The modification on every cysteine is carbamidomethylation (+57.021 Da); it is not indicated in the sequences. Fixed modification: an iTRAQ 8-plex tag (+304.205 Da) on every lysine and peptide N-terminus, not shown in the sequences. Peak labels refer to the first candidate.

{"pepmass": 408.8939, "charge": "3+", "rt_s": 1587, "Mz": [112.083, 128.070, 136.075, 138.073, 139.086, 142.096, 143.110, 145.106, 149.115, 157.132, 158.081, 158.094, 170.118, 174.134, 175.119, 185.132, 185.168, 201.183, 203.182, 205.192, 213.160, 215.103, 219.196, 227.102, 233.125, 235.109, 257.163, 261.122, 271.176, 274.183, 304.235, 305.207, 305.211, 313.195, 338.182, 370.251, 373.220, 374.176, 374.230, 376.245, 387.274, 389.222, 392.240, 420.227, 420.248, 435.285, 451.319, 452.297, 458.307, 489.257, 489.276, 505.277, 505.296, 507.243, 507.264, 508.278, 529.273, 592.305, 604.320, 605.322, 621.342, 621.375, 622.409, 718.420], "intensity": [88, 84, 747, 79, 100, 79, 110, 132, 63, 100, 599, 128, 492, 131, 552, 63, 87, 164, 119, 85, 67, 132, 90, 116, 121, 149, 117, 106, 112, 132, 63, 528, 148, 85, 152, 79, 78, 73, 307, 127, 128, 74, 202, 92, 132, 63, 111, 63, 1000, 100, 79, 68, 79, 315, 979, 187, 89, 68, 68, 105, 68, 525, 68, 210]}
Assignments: 175.119 [y_1 +R]; 274.183 [y_2 +V]; 387.274 [y_3 +L]; 458.307 [y_4 +A]; 621.375 [y_5 +Y]; 718.420 [y_6 +P]; 392.240 [b_1 +S]; 507.264 [b_2 +D]; 604.320 [b_3 +P]; 158.094 [y_1-NH3]; 257.163 [y_2-NH3]; 370.251 [y_3-NH3]; 489.257 [b_2-H2O]; 213.160 [LV internal]; 233.125 [PY-CO internal]; 261.122 [PY internal]; 136.075 [immonium Y]; 305.211 [cleaved tag]
Candidate sequences:
1. SDPYALVR: 99%
PTMs: only the fixed ones
Elemental formula: C48[13C]7H89N14[15N]O16
Calculated monoisotopic mass: 1223.6817 Da
Share of listed intensity explained: 46%
Bond coverage: 7 of 7
Taxon: Felis catus
Observed mass: 1223.660 Da
Order not shown by the fragments: none

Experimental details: The sample comes from Felis catus. Conditions of this sample: time: 7 days post-infection. For digestion, trypsin was used. The instrument used was TripleTOF 5600.